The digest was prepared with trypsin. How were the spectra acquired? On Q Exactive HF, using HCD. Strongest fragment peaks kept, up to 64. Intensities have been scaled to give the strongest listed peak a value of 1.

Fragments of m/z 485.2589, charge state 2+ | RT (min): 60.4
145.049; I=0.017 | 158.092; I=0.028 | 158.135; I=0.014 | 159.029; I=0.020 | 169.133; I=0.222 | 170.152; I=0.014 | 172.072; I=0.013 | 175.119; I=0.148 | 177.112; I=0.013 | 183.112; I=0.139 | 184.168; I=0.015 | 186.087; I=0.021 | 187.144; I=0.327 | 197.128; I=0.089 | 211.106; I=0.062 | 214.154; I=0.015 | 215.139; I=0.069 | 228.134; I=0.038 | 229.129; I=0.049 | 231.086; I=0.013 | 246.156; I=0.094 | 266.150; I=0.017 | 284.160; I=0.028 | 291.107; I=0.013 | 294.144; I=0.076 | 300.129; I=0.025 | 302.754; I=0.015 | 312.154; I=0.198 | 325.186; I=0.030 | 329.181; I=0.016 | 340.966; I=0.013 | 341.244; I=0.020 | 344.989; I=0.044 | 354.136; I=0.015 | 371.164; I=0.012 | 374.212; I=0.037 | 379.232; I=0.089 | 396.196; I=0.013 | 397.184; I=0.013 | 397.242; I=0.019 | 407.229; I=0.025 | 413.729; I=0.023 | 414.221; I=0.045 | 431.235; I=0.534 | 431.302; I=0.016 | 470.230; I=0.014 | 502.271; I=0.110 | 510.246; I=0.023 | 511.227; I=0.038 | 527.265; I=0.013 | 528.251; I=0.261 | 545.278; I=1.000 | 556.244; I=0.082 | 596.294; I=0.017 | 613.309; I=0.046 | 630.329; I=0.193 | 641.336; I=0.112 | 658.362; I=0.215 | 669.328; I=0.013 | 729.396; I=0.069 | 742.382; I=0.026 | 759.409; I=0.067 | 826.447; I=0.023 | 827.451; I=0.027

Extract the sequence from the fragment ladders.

Precursor (2+) at m/z 485.2589: neutral mass 968.503 Da.

Here is the y series, read from the C-terminus and starting from water plus a proton (19.018):
y1 175.119: +156.101 = R
y2 246.156: +71.037 = A
y3 374.212: +128.056 = Q
y4 431.235: +57.023 = G
y5 545.278: +114.043 = N
y6 658.362: +113.084 = L/I
y7 759.409: +101.047 = T
Remainder from the last y ion to MH+: 210.10 = a stretch of undetermined residues

b ions read from the N-terminal end; the starting point is a proton (1.007):
b 211.106: +210.099 = a stretch of undetermined residues
b 312.154: +101.048 = T

From these steps alone: {210.099}TLNGQAR. L = Leu or Ile.

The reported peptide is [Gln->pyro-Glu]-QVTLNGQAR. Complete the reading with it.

210.099 = [Gln->pyro-Glu]-QV (calculated 210.100)
The whole peptide comes to 968.504 Da, against 968.503 measured.

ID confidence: secure
Ion assignments:
  158.092 y1-NH3
  172.072 int(NG)
  175.119 y1
  183.112 a2
  186.087 int(GQ)
  187.144 int(TL-CO)
  197.128 int(TL-H2O)
  211.106 b2
  215.139 int(TL)
  228.134 int(LN)
  229.129 y2-NH3
  246.156 y2
  284.160 a3
  294.144 b3-H2O
  300.129 int(NGQ)
  312.154 b3
  329.181 int(TLN)
  371.164 int(NGQA)
  374.212 y3
  407.229 b4-H2O
  431.235 y4
  528.251 y5-NH3
  545.278 y5
  641.336 y6-NH3
  658.362 y6
  742.382 y7-NH3
  759.409 y7